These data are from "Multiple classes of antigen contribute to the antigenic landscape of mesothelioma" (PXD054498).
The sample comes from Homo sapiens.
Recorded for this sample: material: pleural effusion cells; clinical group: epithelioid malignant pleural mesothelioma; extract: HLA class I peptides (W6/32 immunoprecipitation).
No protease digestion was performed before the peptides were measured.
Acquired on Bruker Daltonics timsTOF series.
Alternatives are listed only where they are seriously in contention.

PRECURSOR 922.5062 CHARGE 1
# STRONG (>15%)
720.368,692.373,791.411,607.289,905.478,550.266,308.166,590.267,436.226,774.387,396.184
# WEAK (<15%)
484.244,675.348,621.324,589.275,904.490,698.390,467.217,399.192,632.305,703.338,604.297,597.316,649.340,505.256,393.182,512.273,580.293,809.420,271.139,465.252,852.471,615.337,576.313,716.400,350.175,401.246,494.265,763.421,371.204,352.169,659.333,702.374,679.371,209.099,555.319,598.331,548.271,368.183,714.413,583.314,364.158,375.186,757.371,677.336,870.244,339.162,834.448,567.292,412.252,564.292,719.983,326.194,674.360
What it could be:
  AHVQNGIAL | 99%
Molecular formula: C40H67N13O12
Monoisotopic mass: 921.5032 Da
Organism: Homo sapiens
Observed mass: 921.499 Da
Stretches of unproven order: A1-H2
Assigned peaks:
y6+: 615.337
y7+: 714.413
b2+: 209.099
b3+: 308.166
b4+: 436.226
b5+: 550.266
b6+: 607.289
b7+: 720.368
b8+: 791.411
y8-NH3+: 834.448
b6-H2O+: 589.275
b6-NH3+: 590.267
b7-H2O+: 702.374
b7-NH3+: 703.338
b8-NH3+: 774.387
a7+: 692.373
a8+: 763.421
precursor-H2O+: 904.490
precursor-NH3+: 905.478
internal VQNG: 399.192